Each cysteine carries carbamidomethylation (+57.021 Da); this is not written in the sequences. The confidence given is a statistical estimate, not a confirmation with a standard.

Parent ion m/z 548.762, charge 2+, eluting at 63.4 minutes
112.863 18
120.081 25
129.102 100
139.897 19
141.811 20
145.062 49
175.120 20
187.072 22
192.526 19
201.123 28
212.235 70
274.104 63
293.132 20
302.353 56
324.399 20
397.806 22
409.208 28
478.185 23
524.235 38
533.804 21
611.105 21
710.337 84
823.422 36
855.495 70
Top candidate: SGEISVDFDK
Conf.: 99%
Chemical formula: C47H73N11O19; Calculated monoisotopic mass: 1095.5084 Da; Protein: Large ribosomal subunit protein uL1m (MRPL1, Q04599); Measured neutral mass: 1095.509 Da; Stretches of unproven order: S1-G2, S5-V6, F8-K10
Assigned peaks:
y3	409.208
y4	524.235
y6	710.337
y7	823.422
b2	145.062
b3	274.104
y1-H2O	129.102
immonium F	120.081

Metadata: The sample derives from Saccharomyces cerevisiae. Experimental condition: material: isolated mitochondria; extract: digitonin-solubilised protein complexes, blue native gel slice; fraction: gel slice 113. The peptides result from digestion with trypsin. The peptides were measured on Orbitrap Exploris 480.